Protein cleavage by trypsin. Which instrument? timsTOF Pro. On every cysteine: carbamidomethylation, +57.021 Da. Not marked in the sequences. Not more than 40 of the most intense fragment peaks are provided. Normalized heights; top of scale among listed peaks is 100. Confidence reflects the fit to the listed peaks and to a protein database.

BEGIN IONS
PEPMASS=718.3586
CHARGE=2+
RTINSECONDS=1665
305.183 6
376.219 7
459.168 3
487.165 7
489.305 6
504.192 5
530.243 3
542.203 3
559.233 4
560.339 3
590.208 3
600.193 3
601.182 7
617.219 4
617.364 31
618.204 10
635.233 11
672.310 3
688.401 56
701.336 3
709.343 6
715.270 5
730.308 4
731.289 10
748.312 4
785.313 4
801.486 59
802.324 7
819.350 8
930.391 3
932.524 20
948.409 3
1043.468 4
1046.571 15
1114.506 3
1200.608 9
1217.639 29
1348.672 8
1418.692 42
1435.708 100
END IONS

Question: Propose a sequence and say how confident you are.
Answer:
1. SMGNNMLAGALATGK (confident)

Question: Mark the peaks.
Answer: 305.183 [y3+] | 376.219 [y4+] | 489.305 [y5+] | 560.339 [y6+] | 617.364 [y7+] | 688.401 [y8+] | 801.486 [y9+] | 932.524 [y10+] | 1046.571 [y11+] | 1217.639 [y13+] | 1348.672 [y14+] | 504.192 [b5+] | 635.233 [b6+] | 748.312 [b7+] | 819.350 [b8+] | 1200.608 [y13-NH3+] | 487.165 [b5-NH3+] | 617.219 [b6-H2O+] | 618.204 [b6-NH3+] | 730.308 [b7-H2O+] | 731.289 [b7-NH3+] | 802.324 [b8-NH3+] | 930.391 [b10-NH3+] | 1043.468 [b11-NH3+] | 1114.506 [b12-NH3+] | 709.343 [parent-H2O++] | 1435.708 [parent+]

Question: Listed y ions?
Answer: y3, y4, y5, y6, y7, y8, y9, y10, y11, y13 and y14.